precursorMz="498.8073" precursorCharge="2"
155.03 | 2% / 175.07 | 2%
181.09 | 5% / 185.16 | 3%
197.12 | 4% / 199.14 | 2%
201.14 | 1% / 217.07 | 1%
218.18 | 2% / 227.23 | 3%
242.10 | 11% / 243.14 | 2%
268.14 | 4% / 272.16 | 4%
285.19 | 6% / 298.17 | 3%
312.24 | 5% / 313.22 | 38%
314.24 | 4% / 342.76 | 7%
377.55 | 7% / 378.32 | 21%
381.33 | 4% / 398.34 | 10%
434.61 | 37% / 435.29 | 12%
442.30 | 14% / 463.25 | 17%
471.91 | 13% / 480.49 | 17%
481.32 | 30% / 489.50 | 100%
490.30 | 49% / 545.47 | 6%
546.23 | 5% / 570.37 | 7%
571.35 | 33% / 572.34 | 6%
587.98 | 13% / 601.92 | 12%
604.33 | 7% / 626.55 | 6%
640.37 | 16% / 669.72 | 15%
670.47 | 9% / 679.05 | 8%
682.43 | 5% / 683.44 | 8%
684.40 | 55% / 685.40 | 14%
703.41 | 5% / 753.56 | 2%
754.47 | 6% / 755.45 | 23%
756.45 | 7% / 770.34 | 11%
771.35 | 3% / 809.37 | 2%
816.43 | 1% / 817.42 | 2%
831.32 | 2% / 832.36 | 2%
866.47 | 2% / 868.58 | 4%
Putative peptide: GALALEEK[Label:2H(4)]R[Label:13C(6)]
Probability: 99%
Modified residues: a SILAC label on K8 and a heavy SILAC label on R9 | Theoretical neutral mass: 995.6009 Da | Precursor mass error: -0.8 ppm | Explained intensity: 51% | Bond coverage: 6 of 8 | Protein: Myosin-9 (MYH9, P35579) | Taxon: Homo sapiens | Neutral mass: 995.600 Da | Order taken from the database: G1-A2, E7-K8
Assignments: {"489.50": "parent-H2O^2+", "684.40": "y5", "313.22": "y2 or b4", "434.61": "y7^2+", "571.35": "y4", "755.45": "y6", "378.32": "y6^2+", "685.40": "y5 iso1", "442.30": "y3", "242.10": "b3", "756.45": "y6 iso1", "285.19": "a4", "572.34": "y4 iso1", "181.09": "y1", "868.58": "y7", "816.43": "b8"}

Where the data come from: Organism(s): Homo sapiens. SILAC-labelled 293T cells transfected with tagged constructs; streptavidin affinity purification; pooled samples on SDS-PAGE, in-gel trypsin digestion; nanoLC C18 reversed phase, Orbitrap Velos Pro, data-dependent Top20 CID. Experimental condition: strain: 293T; material: cell lysate; extract: streptavidin affinity purification. Proteolysis was carried out with trypsin. Instrument: LTQ Orbitrap Velos. Fragments were measured at unit resolution, so match them within 0.5 m/z.